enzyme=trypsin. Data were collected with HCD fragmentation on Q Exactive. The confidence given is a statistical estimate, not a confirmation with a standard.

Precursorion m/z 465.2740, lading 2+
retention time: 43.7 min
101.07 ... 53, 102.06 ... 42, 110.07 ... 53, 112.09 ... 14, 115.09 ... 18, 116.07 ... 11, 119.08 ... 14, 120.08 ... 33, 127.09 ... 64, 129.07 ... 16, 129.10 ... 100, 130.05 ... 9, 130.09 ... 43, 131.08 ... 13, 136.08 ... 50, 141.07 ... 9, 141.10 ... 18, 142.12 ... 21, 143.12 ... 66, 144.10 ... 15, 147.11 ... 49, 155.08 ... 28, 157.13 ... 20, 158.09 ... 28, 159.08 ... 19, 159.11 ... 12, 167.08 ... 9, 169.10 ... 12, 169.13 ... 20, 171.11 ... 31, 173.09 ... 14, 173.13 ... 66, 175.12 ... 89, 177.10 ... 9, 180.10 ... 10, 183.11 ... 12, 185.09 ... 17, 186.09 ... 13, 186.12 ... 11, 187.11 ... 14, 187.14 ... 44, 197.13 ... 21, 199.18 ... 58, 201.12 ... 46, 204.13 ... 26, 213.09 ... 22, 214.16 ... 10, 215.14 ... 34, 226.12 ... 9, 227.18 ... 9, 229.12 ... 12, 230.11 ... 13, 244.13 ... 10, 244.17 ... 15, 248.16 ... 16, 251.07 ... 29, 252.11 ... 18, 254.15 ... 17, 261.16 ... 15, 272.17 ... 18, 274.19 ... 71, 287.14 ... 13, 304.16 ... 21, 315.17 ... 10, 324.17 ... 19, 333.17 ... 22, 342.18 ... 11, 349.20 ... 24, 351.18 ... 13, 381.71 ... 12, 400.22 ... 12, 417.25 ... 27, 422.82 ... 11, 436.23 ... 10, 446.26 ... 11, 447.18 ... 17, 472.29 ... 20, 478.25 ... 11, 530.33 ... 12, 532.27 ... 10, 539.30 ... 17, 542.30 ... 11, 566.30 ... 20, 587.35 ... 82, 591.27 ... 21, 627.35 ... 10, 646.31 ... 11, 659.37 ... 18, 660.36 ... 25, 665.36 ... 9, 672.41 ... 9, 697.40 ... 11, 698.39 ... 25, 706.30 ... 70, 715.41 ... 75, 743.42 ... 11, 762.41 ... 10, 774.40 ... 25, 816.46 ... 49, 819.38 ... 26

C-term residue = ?
It is arginine (R).

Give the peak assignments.
175.12	y1 +R
304.16	y2 +E
417.25	y3 +L
530.33	y4 +L
587.35	y5 +G
715.41	y6 +Q
816.46	y7 +T
215.14	b2 +IT
400.22	b4 +QG
158.09	y1-NH3
287.14	y2-NH3
697.40	y6-H2O
698.39	y6-NH3
349.20	y6-H2O++
197.13	b2-H2O
187.14	a2
101.07	Imm-Q
102.06	Imm-E
112.09	Imm-R-NH3

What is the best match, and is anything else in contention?
ITQGLLER
Posterior probability: 99%
Close rivals: nothing close

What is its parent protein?
Uncharacterized protein (D9Q98_005656, A0A9D4TMH3), residues 21 to 28.

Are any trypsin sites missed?
The peptide contains none.

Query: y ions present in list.
y1, y2, y3, y4, y5, y6 and y7.

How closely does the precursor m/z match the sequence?
Error in ppm: -0.8 (calculated m/z 465.2744).